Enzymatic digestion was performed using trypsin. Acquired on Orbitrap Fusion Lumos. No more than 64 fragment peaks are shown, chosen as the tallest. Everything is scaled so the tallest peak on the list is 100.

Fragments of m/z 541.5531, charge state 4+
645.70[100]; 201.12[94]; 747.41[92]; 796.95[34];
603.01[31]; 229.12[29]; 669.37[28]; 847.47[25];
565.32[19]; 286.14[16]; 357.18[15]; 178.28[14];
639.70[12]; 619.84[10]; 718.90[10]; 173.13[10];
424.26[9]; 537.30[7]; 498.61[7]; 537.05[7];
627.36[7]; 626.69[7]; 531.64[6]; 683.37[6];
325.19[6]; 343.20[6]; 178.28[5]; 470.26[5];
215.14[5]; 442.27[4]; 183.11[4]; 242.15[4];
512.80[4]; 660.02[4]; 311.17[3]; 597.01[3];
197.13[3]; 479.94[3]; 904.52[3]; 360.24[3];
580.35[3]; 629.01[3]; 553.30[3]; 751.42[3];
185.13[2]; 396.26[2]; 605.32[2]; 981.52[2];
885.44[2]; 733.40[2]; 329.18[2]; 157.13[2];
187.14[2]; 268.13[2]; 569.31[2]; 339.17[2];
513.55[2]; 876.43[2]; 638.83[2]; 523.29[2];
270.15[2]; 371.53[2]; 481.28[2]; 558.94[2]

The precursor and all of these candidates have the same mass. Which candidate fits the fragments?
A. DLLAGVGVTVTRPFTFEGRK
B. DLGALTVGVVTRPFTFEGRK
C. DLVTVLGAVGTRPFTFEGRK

Select B (DLGALTVGVVTRPFTFEGRK). Count the b and y ions that match: 10 for A, 19 for B and 7 for C.

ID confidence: 0.99
Assigned peaks: 645.70 y18(3+), 201.12 a2, 747.41 y13(2+), 796.95 y14(2+), 603.01 y16(3+), 229.12 b2, 669.37 y11(2+), 847.47 y15(2+), 565.32 y15(3+), 286.14 b3, 357.18 b4, 619.84 y10(2+), 718.90 y12(2+), 537.30 p-NH3(4+), 498.61 y13(3+), 537.05 p-H2O(4+), 626.69 y17(3+), 531.64 y14(3+), 343.20 int(GALT), 470.26 b5, 215.14 int(LT), 442.27 a5, 242.15 int(LGA), 512.80 y19(4+), 197.13 int(LT-H2O), 360.24 y3, 553.30 b6-H2O, 185.13 int(AL), 981.52 y8, 329.18 a4, 157.13 int(AL-CO), 187.14 int(LT-CO), 268.13 b3-H2O, 569.31 y9(2+), 339.17 b4-H2O